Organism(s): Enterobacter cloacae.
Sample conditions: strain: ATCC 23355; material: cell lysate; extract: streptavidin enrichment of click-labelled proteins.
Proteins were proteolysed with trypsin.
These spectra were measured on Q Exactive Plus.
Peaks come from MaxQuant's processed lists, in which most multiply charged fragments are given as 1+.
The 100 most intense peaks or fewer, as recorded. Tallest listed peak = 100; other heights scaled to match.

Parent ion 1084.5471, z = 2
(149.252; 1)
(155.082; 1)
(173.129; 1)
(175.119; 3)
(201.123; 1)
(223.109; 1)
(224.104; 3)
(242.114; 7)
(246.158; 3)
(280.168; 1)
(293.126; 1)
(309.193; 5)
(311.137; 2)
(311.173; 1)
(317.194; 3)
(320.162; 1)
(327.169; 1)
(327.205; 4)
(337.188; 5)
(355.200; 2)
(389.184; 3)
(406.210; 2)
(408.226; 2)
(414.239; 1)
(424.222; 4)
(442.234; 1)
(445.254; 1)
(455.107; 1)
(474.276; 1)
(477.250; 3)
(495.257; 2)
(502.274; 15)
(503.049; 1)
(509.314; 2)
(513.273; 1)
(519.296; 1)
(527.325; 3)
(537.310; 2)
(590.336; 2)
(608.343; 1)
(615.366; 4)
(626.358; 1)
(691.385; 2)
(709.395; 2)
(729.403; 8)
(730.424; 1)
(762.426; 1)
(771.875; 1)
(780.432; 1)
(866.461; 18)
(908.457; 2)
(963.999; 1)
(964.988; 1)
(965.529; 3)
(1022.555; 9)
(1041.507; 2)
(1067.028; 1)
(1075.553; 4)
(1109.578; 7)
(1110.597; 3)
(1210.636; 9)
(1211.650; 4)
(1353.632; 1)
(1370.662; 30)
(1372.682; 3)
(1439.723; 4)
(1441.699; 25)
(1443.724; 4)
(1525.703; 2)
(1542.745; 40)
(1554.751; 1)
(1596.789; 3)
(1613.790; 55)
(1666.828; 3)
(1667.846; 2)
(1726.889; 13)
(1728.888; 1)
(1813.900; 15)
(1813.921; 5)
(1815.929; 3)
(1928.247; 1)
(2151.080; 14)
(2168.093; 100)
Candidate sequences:
  GPSISIATAC(+57.02)TSGVHNIGQAAR	99%
PTMs: carbamidomethylation on C10
Molecular formula: C89H150N30O31S
Theoretical neutral mass: 2167.0804 Da
Explained intensity: 82%
Bond coverage: 20 of 21
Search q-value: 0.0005
Measured neutral mass: 2167.080 Da
Residues the ladder does not order: G1-P2
Fragment assignments:
mz,ion
175.119,y1
246.158,y2
317.194,y3
445.254,y4
502.274,y5
615.366,y6
729.403,y7
866.461,y8
965.529,y9
1022.555,y10
1109.578,y11
1210.636,y12
1370.662,y13
1441.699,y14
1542.745,y15
771.875,y15++
1613.790,y16
1726.889,y17
1813.900,y18
963.999,y19++
155.082,b2
242.114,b3
355.200,b4
442.234,b5
626.358,b7
1666.828,b17
1353.632,y13-NH3
1525.703,y15-NH3
224.104,b3-H2O
337.188,b4-H2O
424.222,b5-H2O
537.310,b6-H2O
608.343,b7-H2O
709.395,b8-H2O
780.432,b9-H2O
1041.507,b11-H2O
327.205,a4
414.239,a5
1075.553,precursor-H2O++
2168.093,precursor
173.129,internal-SI-CO
201.123,internal-SI
1211.650,y12 13C